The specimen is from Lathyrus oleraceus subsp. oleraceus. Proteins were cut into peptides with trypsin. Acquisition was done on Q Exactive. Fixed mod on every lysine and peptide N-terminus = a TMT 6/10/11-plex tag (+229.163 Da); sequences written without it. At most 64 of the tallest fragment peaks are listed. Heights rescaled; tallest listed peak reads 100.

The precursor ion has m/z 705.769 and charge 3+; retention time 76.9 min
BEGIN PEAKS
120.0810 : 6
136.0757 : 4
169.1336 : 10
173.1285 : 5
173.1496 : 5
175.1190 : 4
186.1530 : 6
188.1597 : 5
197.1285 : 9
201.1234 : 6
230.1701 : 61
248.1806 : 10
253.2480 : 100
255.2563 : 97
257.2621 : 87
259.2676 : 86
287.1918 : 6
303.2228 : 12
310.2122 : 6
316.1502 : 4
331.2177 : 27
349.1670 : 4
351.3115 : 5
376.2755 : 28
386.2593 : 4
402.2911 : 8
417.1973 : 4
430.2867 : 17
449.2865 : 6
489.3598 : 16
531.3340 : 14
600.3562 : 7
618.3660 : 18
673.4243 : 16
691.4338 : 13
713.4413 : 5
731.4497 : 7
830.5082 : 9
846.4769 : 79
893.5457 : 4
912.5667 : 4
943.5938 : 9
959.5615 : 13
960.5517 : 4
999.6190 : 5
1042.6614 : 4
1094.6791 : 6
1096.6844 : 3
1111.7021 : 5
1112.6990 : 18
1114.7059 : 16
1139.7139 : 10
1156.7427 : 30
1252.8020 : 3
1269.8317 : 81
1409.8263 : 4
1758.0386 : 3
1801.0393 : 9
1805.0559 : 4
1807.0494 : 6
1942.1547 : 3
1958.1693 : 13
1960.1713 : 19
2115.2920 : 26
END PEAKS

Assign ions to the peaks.
230.1701	tag ion
303.2228	a1
310.2122	int LPV
316.1502	int SLD
331.2177	b1
376.2755	y1
402.2911	a2
417.1973	int TSLD
430.2867	b2
489.3598	y2
531.3340	b3
600.3562	b4-H2O
618.3660	b4
673.4243	y3-H2O
691.4338	y3
713.4413	b5-H2O
731.4497	b5
830.5082	y4-NH3
846.4769	b6
943.5938	y5-NH3
959.5615	b7
1042.6614	y6-NH3
1139.7139	y7-NH3
1156.7427	y7
1252.8020	y8-NH3
1269.8317	y8
2115.2920	parent

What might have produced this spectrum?
TVTSLDLPVLRW[+15.9949]LK (confidence 0.90)

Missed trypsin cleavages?
The missed-cleavage count is 1, with no cut after R11.

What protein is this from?
Legumin A2 (LEGA2, P15838, Pisum sativum), residues 368 to 381 (not unique: other genes encoding it, 5).

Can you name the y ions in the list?
y1, y2, y3, y7 and y8.

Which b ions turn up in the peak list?
b1, b2, b3, b4, b5, b6 and b7.